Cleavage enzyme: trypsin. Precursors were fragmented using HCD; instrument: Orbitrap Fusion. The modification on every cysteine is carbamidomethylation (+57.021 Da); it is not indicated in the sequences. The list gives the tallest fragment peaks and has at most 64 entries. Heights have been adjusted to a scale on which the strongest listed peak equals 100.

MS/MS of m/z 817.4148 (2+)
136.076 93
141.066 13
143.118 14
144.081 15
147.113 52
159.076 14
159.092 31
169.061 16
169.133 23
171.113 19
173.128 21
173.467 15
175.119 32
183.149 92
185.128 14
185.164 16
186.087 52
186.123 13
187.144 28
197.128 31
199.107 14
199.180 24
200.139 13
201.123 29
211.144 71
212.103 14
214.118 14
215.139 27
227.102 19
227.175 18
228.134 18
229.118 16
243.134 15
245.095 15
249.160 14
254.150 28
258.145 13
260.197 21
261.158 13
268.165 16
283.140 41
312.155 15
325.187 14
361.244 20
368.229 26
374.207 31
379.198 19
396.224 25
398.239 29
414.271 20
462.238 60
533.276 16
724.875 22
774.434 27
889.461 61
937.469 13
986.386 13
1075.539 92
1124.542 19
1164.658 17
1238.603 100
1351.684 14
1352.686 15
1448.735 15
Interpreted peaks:
* 147.11 = y1
* 260.20 = y2
* 361.24 = y3
* 774.43 = y7
* 889.46 = y8
* 1075.54 = y9
* 1238.60 = y10
* 1351.68 = y11
* 1448.74 = y12
* 724.88 = y12²⁺
* 186.09 = b2
* 283.14 = b3
* 396.22 = b4
* 169.06 = b2-NH3
* 379.20 = b4-NH3
* 368.23 = a4
* 173.13 = VT-CO internal
* 183.15 = PL-CO internal
* 186.12 = NV-CO internal
* 187.14 = TI-CO internal
* 197.13 = TI-H2O internal
* 201.12 = VT internal
* 211.14 = PL internal
* 212.10 = NP internal
* 214.12 = NV internal
* 215.14 = TI internal
* 325.19 = NPL internal
* 374.21 = PLY internal
* 136.08 = imm(Y)
* 159.09 = imm(W)
* 1352.69 = y11 iso1
Top candidate: ANPLYWDAENVTIK, 0.99
Chemical formula: C75H112N18O23
Monoisotopic mass: 1632.8148 Da
Intensity explained: 65%
Bond coverage: 9 of 13
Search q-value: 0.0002
Measured neutral mass: 1632.815 Da
Residues the ladder does not order: A1-N2, A8-V11